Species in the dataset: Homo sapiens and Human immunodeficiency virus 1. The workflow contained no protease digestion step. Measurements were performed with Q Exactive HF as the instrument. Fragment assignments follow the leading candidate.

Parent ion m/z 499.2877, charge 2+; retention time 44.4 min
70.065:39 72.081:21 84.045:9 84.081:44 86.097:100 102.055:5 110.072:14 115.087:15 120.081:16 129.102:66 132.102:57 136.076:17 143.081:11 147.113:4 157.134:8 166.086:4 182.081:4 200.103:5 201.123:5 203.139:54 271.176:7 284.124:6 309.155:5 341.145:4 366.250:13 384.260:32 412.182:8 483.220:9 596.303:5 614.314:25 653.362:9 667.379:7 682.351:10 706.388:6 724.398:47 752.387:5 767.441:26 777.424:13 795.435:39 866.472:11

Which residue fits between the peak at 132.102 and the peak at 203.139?
Subtraction gives 71.037, which matches the residue mass of alanine (A) (71.037).

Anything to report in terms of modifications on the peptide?
No, nothing to report.

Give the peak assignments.
132.102: y1 +L; 203.139: y2 +A; 614.314: y7; 143.081: b2 +AA; 271.176: b3 +K; 384.260: b4 +L; 667.379: b7 +PGE; 724.398: b8 +G; 795.435: b9 +A; 866.472: b10 +A; 596.303: y7-H2O; 366.250: b4-H2O; 706.388: b8-H2O; 777.424: b9-H2O; 115.087: a2; 767.441: a9; 200.103: internal GAA; 284.124: internal PGE; 341.145: internal PGEG; 412.182: internal PGEGA; 483.220: internal PGEGAA; 70.065: imm(P); 84.045: imm(E-H2O); 84.081: imm(K-NH3); 86.097: imm(L/I); 102.055: imm(E)

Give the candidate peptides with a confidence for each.
AAKLPGEGAAL (99%)

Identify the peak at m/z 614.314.
m/z 614.314, ion y7, the last 7 residues (PGEGAAL), charge 1+.

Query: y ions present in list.
y1, y2 and y7.

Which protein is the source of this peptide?
Phosphoribosylformylglycinamidine synthase (PFAS, O15067, Homo sapiens), residues 771 to 781.

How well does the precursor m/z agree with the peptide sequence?
Taking 499.2875 as the calculated m/z, the error equals +0.5 ppm.